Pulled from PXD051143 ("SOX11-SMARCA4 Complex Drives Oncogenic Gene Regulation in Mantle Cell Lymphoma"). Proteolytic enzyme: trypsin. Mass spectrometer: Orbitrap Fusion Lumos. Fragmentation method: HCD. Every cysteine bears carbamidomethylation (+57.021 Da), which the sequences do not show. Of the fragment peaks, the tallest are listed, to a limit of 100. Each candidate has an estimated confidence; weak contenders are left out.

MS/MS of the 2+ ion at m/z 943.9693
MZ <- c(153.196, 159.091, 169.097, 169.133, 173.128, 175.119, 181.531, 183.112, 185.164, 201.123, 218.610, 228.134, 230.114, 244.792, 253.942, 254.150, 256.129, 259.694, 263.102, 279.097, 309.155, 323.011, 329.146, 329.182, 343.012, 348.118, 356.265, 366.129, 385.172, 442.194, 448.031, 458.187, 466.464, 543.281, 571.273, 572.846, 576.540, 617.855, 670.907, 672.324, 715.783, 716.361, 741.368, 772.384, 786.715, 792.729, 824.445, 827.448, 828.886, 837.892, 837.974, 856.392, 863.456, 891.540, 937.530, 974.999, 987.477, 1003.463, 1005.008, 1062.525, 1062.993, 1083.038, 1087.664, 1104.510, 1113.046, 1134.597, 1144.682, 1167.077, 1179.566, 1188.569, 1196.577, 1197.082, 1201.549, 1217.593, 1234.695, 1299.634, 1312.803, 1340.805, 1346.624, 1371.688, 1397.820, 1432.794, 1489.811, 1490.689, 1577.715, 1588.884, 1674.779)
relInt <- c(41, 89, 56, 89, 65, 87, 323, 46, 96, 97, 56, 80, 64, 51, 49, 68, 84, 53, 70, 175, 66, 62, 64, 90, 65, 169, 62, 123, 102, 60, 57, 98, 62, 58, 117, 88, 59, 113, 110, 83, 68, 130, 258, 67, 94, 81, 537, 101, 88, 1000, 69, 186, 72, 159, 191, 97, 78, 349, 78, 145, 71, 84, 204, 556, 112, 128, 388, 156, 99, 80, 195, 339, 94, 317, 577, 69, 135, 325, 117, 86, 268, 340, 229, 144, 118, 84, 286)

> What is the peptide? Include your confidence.
LVPSGSELTFDYQFQR (high)

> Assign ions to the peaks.
837.892: y_14 2+, 1104.510: y_8, 1003.463: y_7, 1217.593: y_9, 1674.779: y_14, 741.368: y_5, 856.392: y_6, 1490.689: y_12, 1577.715: y_13, 571.273: internal PSGSEL, 1346.624: y_10, 458.187: internal PSGSE, 185.164: a_2, 828.886: y_14-H2O 2+, 175.119: y_1, 329.146: internal PSGS

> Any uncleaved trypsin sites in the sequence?
No missed cleavages.

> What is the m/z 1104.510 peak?
m/z 1104.510: y_8, the last 8 residues (TFDYQFQR), charge 1+.

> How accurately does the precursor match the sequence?
From the calculated m/z, 943.9678, an error of +1.6 ppm follows.

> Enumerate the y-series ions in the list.
y1, y5, y6, y7, y8, y9, y10, y12, y13 and y14.